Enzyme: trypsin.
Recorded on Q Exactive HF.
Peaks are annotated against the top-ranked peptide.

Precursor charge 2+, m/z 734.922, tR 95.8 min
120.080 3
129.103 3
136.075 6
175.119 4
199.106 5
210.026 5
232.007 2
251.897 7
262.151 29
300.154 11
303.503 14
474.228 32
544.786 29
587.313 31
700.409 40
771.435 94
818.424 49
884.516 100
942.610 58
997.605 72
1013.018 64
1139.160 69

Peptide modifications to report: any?
No reportable modification.

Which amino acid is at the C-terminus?
The residue is arginine (R).

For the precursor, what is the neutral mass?
1467.829 Da, the result of (m/z minus 1.00728) times 2.

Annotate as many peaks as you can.
175.119 -> y(1) | 262.151 -> y(2) | 474.228 -> y(4) | 587.313 -> y(5) | 700.409 -> y(6) | 771.435 -> y(7) | 884.516 -> y(8) | 997.605 -> y(9) | 300.154 -> internal LDA

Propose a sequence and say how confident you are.
ATLDAIIALIPDSR (confidence 99%)

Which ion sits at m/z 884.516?
The m/z 884.516 peak is y(8), meaning the last 8 residues (IALIPDSR), charge 1+.

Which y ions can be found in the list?
y1, y2, y4, y5, y6, y7, y8 and y9.

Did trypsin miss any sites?
It has none.